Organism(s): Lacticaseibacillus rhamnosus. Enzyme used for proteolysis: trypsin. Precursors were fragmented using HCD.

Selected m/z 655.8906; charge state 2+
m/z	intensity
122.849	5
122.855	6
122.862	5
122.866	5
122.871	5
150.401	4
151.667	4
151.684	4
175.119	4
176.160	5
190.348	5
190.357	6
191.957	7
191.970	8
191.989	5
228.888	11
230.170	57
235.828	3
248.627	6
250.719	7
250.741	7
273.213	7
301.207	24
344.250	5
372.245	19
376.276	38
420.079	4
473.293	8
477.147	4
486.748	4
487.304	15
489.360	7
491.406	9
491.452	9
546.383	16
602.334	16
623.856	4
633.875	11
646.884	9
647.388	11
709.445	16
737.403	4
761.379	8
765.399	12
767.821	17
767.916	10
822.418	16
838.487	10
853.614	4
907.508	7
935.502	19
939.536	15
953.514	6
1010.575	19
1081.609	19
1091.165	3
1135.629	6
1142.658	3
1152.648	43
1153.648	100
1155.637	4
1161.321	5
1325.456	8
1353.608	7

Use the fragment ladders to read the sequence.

With m/z 655.8906 and charge 2+, the precursor has a neutral mass of 1309.767 Da.

y ladder, read from the C-terminal end, beginning with water plus a proton (19.018):
y1 376.276: +357.258 = K(+229.16)
y2 489.360: +113.084 = L/I
y3 546.383: +57.023 = G
y4 709.445: +163.062 = Y
y5 838.487: +129.042 = E
y6 939.536: +101.049 = T
y7 1010.575: +71.039 = A
MH+ exceeds the last y ion by 300.20, corresponding to A with the terminal +229.16

b ions: N-terminus first, starting mass one proton (1.007):
b1 301.207: +300.200 = A with the terminal +229.16
b2 372.245: +71.038 = A
b3 473.293: +101.048 = T
b4 602.334: +129.041 = E
b5 765.399: +163.065 = Y
b6 822.418: +57.019 = G
b7 935.502: +113.084 = L/I
Delta (MH+ - H2O - last b): 357.26 = K(+229.16)

Answer: the peptide is [+229.1629]-AATEYGIK[+229.1629], with calculated mass 1309.765 Da. The masses do not tell L from I, so that choice is not read from the ladders.

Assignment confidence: very high
Labelled peaks: 230.170: whole tag | 273.213: a1 | 301.207: b1 | 344.250: a2 | 372.245: b2 | 376.276: y1 | 473.293: b3 | 489.360: y2 | 546.383: y3 | 602.334: b4 | 646.884: p-H2O(2+) | 647.388: p-H2O(2+) iso1 | 709.445: y4 | 737.403: a5 | 765.399: b5 | 822.418: b6 | 838.487: y5 | 907.508: a7 | 935.502: b7 | 939.536: y6 | 1010.575: y7